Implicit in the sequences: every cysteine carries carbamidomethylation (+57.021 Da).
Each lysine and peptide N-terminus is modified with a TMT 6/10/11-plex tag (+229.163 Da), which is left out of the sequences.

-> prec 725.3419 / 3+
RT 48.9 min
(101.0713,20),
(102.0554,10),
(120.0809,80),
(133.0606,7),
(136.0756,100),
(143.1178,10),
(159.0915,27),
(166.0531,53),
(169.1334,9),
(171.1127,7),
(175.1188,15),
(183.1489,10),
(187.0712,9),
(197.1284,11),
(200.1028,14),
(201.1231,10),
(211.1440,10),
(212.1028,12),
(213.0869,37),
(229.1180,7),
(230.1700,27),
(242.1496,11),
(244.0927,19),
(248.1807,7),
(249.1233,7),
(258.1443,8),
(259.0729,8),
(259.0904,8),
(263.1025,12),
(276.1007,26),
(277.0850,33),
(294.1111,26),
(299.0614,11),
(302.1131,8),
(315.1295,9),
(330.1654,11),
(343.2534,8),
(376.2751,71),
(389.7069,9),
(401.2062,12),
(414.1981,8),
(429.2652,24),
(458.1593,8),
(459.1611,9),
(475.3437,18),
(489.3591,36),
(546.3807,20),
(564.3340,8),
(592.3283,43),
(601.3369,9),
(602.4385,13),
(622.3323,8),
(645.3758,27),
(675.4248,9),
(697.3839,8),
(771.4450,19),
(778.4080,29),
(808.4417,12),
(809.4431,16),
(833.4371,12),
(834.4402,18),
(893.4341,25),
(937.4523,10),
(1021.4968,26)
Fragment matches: y1 = 166.05, y2 = 294.11, b2 = 429.27, b3 = 592.33, b4 = 778.41, b5 = 893.43, b6 = 1021.50, y1-CH4SO = 102.06, y2-H2O = 276.10, y2-NH3 = 277.09, a3 = 564.33, internal DAQ = 315.13, internal DAQV = 414.20, Q immonium = 101.07, F immonium = 120.08, Y immonium = 136.08, W immonium = 159.09, tag ion = 230.17
Likeliest peptide: AQYWDQFDAQVADIQM(ox)
P(correct): 0.90
Molecular formula: C94[13C]4H141N22[15N]O31S
Theoretical neutral mass: 2172.9989 Da
Precursor error: +2.3 ppm
Bonds covered: 7 of 15
From protein: ABC transporter substrate-binding protein (DQK91_19555, A0A6P1ZEQ2)
Residues: 392-407
Residues whose order the peaks leave open: A1-Q2, F7-I14

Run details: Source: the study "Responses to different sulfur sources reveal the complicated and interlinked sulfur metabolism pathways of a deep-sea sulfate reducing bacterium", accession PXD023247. Source species: Oceanidesulfovibrio marinus. Sample conditions: run type: fraction series; strain: CS1; material: cells. enzyme=trypsin. Measured on Q Exactive Plus (HCD).